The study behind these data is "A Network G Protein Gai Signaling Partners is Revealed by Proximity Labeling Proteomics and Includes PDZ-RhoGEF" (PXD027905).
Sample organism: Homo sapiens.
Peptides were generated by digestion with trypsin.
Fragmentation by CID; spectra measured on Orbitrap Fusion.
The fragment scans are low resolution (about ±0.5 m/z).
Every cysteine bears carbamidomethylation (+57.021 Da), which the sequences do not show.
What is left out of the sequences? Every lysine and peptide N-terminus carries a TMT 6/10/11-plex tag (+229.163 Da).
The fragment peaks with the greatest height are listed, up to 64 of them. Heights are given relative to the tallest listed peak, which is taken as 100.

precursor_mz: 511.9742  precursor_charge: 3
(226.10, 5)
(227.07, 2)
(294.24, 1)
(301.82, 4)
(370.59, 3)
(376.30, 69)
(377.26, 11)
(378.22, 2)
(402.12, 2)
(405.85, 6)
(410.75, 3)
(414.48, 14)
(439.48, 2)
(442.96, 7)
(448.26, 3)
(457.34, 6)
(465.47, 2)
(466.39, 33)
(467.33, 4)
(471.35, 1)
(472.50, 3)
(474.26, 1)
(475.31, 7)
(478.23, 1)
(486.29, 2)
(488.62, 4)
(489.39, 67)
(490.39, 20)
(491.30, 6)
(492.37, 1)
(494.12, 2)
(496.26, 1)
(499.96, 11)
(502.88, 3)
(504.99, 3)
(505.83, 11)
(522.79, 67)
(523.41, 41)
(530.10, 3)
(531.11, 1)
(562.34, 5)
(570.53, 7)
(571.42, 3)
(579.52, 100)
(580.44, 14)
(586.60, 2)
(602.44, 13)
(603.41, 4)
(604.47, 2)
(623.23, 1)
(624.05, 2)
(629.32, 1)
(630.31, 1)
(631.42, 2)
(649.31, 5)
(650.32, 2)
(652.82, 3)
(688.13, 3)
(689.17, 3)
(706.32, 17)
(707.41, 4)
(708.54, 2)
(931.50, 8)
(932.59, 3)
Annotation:
* 376.30 = y1 +K
* 489.39 = y2 +L
* 602.44 = y3 +I
* 301.82 = y3²⁺
* 414.48 = y5²⁺ +PQ
* 442.96 = y6²⁺ +G
* 530.10 = y8²⁺ +SS
* 475.31 = b3 +SSA
* 562.34 = b4 +S
* 649.31 = b5 +S
* 706.32 = b6 +G
* 931.50 = b8 +PQ
* 466.39 = b8²⁺
* 522.79 = b9²⁺ +I
* 579.52 = b10²⁺ +L
* 505.83 = p-H2O³⁺
* 377.26 = y1+i
* 490.39 = y2+i
* 603.41 = y3+i
* 650.32 = b5+i
* 707.41 = b6+i
* 932.59 = b8+i
Candidate sequences:
#1 SSASSGPQILK picked at isotope +1 - fairly high, 90%
#2 MELLTNNLK - very low, 5%
PTMs: only the fixed ones | Monoisotopic mass: 1531.8976 Da | Backbone bonds with an ion: 7 of 10